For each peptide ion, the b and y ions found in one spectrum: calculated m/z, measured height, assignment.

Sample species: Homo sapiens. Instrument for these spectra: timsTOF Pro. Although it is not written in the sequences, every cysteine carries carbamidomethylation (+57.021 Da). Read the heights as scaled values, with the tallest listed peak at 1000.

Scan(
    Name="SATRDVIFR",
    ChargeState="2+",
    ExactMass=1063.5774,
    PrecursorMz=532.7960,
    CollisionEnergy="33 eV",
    ions=[
    (322.1874,512,"y2"),
    (435.2714,1000,"y3"),
    (531.2521,500,"b5"),
    (534.3398,571,"y4"),
    (630.3206,417,"b6"),
    (649.3668,857,"y5"),
    (743.4046,905,"b7"),
    (890.4730,702,"b8")
]
)

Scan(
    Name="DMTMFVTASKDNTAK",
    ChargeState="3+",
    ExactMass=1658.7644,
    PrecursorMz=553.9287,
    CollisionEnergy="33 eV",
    ions=[
    (218.1499,415,"y2"),
    (274.6374,44,"y5++"),
    (319.1976,273,"y3"),
    (348.1224,254,"b3"),
    (382.2009,522,"y7++"),
    (433.2405,195,"y4"),
    (468.2433,342,"y9++"),
    (517.7775,878,"y10++"),
    (548.2675,185,"y5"),
    (591.3117,351,"y11++"),
    (656.8319,678,"y12++"),
    (676.3624,444,"y6"),
    (707.3558,283,"y13++"),
    (725.2997,98,"b6"),
    (763.3945,1000,"y7"),
    (834.4316,307,"y8"),
    (935.4792,385,"y9"),
    (1034.5476,429,"y10"),
    (1181.6161,210,"y11")
]
)

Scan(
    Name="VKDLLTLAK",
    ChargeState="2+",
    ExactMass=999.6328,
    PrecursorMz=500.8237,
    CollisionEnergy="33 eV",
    ions=[
    (343.1976,967,"b3"),
    (432.2816,735,"y4"),
    (545.3657,1000,"y5"),
    (658.4498,661,"y6"),
    (670.4134,719,"b6"),
    (773.4767,537,"y7"),
    (901.5717,91,"y8")
]
)

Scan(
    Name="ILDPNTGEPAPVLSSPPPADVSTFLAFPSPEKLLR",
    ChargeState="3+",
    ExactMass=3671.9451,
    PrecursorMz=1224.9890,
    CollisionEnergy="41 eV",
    ions=[
    (654.3457,1000,"b6"),
    (711.3672,945,"b7"),
    (840.4098,681,"b8"),
    (1135.1150,593,"y21++"),
    (1404.7369,363,"b14"),
    (1417.8202,461,"y12"),
    (1491.7689,363,"b15"),
    (1510.3105,912,"y29++")
]
)

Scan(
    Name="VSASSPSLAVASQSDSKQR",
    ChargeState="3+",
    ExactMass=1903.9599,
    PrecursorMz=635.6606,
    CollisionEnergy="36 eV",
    ions=[
    (258.1448,78,"b3"),
    (345.1768,879,"b4"),
    (553.2834,896,"y10++"),
    (633.3315,1000,"y5"),
    (645.3441,914,"y12++"),
    (720.3635,319,"y6"),
    (737.3864,767,"y14++"),
    (824.4185,672,"y16++"),
    (848.4221,491,"y7"),
    (903.4531,741,"y18++"),
    (935.4541,776,"y8"),
    (1006.4912,422,"y9"),
    (1105.5596,319,"y10"),
    (1176.5967,561,"y11")
]
)

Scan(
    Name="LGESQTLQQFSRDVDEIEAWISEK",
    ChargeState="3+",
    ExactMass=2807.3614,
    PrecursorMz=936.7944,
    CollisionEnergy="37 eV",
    ions=[
    (276.1554,414,"y2"),
    (363.1874,614,"y3"),
    (476.2715,462,"y4"),
    (515.2460,317,"b5"),
    (662.3508,414,"y5"),
    (688.3519,627,"b12++"),
    (717.3434,883,"y12++"),
    (733.3879,131,"y6"),
    (795.3939,552,"y13++"),
    (795.3995,627,"b14++"),
    (838.9099,393,"y14++"),
    (852.9130,731,"b15++"),
    (862.4305,634,"y7"),
    (912.4442,676,"y15++"),
    (917.4343,290,"b16++"),
    (973.9763,497,"b17++"),
    (975.5146,62,"y8"),
    (976.4734,600,"y16++"),
    (1038.4977,1000,"b18++"),
    (1040.5027,497,"y17++"),
    (1097.0448,614,"y18++"),
    (1104.5571,241,"y9"),
    (1167.0559,669,"b20++"),
    (1219.5841,386,"y10"),
    (1219.5953,234,"b11"),
    (1223.5979,559,"b21++"),
    (1255.1139,359,"y21++"),
    (1267.1139,497,"b22++"),
    (1348.1459,255,"y23++")
]
)

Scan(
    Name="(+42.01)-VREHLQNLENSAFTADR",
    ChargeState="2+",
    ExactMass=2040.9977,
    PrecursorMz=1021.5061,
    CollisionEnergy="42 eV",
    ions=[
    (680.3362,683,"y6"),
    (767.3682,1000,"y7"),
    (881.4112,594,"y8"),
    (919.4744,584,"b7"),
    (1010.4537,832,"y9"),
    (1365.6393,664,"y12")
]
)

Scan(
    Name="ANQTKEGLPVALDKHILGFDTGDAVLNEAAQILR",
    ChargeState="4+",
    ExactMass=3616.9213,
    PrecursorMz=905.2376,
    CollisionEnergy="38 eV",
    ions=[
    (401.2871,563,"y3"),
    (470.2484,761,"b9++"),
    (514.2984,423,"y9++"),
    (529.3456,472,"y4"),
    (555.3011,141,"b11++"),
    (563.8326,1000,"y10++"),
    (600.3828,528,"y5"),
    (671.4199,747,"y6"),
    (672.3311,310,"b6"),
    (800.4625,556,"y7"),
    (842.4366,662,"b8"),
    (858.4756,753,"b16++"),
    (914.5054,578,"y8"),
    (915.0176,718,"b17++"),
    (939.4894,451,"b9"),
    (1027.5895,465,"y9"),
    (1038.5579,662,"b10"),
    (1074.5760,401,"b20++"),
    (1109.5950,549,"b11"),
    (1126.6578,634,"y10"),
    (1153.6106,1000,"b22++"),
    (1246.6426,373,"b24++"),
    (1296.1769,542,"b25++"),
    (1352.7189,711,"b26++")
]
)

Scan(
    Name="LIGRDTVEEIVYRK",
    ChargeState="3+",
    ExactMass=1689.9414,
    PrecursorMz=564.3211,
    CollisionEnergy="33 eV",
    ions=[
    (466.2773,704,"y3"),
    (565.3456,750,"y4"),
    (656.3726,621,"b6"),
    (678.4297,852,"y5"),
    (732.8939,1000,"y12++"),
    (755.4410,944,"b7"),
    (789.4359,574,"y13++"),
    (807.4723,444,"y6"),
    (884.4836,611,"b8"),
    (936.5149,472,"y7"),
    (1013.5262,435,"b9")
]
)